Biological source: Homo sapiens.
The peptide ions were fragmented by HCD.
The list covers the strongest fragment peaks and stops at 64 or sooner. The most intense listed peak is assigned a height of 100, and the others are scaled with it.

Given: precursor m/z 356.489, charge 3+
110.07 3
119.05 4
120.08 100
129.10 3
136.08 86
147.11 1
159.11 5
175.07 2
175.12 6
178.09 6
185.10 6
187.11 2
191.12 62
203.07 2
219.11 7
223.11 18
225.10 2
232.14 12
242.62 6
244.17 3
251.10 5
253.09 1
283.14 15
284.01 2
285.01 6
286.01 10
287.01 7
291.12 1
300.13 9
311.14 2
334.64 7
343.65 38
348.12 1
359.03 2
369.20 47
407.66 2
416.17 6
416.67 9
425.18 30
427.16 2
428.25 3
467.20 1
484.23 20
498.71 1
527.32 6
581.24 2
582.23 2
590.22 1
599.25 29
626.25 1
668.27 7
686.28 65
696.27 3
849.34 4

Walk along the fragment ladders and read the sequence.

In neutral form, the 3+ precursor at m/z 356.489 has a mass of 1066.445 Da.

The y ladder begins at 19.018 (water plus a proton) and is read from the C-terminus:
y1 175.12: +156.10 = R
y2 232.14: +57.02 = G
y3 369.20: +137.06 = H
y4 484.23: +115.03 = D
y5 599.25: +115.02 = D
y6 686.28: +87.03 = S
y7 849.34: +163.06 = Y
What remains between the final y ion and the whole peptide (MH+)? 218.11 = a gap, perhaps A + F

Together the steps give [gap 218.11]YSDDHGR, with each open stretch written as its mass.

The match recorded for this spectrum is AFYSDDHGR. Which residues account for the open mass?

Gap 218.11 -> AF (218.106)
The whole peptide comes to 1066.447 Da, against 1066.445 measured.

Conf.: very high
Marked peaks:
- 110.07: immonium H
- 120.08: immonium F
- 136.08: immonium Y
- 175.07: internal SD-CO
- 175.12: y1+
- 185.10: y3++
- 191.12: a2+
- 203.07: internal SD
- 219.11: b2+
- 223.11: internal YS-CO
- 225.10: internal DH-CO
- 232.14: y2+
- 242.62: y4++
- 251.10: internal YS
- 253.09: internal DH
- 283.14: internal FY-CO
- 291.12: y5-H2O++
- 300.13: y5++
- 311.14: internal FY
- 334.64: y6-H2O++
- 343.65: y6++
- 369.20: y3+
- 416.17: y7-H2O++
- 416.67: y7-NH3++
- 425.18: y7++
- 467.20: y4-NH3+
- 484.23: y4+
- 498.71: y8++
- 581.24: y5-H2O+
- 582.23: y5-NH3+
- 599.25: y5+
- 668.27: y6-H2O+
- 686.28: y6+
- 849.34: y7+